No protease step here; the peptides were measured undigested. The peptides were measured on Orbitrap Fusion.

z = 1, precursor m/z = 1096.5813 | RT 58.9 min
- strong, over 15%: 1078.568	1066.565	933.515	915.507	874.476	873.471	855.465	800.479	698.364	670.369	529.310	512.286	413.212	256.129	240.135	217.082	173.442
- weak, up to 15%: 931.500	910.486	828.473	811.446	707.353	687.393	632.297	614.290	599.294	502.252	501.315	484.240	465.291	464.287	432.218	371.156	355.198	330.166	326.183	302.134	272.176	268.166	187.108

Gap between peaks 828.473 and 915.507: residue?
The difference is 87.034, which corresponds to serine (S), residue mass 87.032.

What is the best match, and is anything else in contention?
VSSVRWISY (confident)

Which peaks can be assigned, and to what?
prec-H2O = 1078.568; b5 = 529.310; b8 = 915.507; b6-NH3 = 698.364; b5-NH3 = 512.286; a7 = 800.479; y5-NH3 = 707.353; b7 = 828.473; b7-NH3 = 811.446; a5 = 501.315; y7 = 910.486; b2 = 187.108; b4-H2O = 355.198

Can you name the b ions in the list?
b2, b5, b7 and b8.

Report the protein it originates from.
Serine/threonine-protein phosphatase 4 regulatory subunit 1 (PPP4R1, Q8TF05), residues 794 to 802.

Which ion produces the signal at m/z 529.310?
The peak at m/z 529.310 is the ion b5, which here means the first 5 residues (VSSVR), charge 1+.

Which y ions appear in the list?
y7.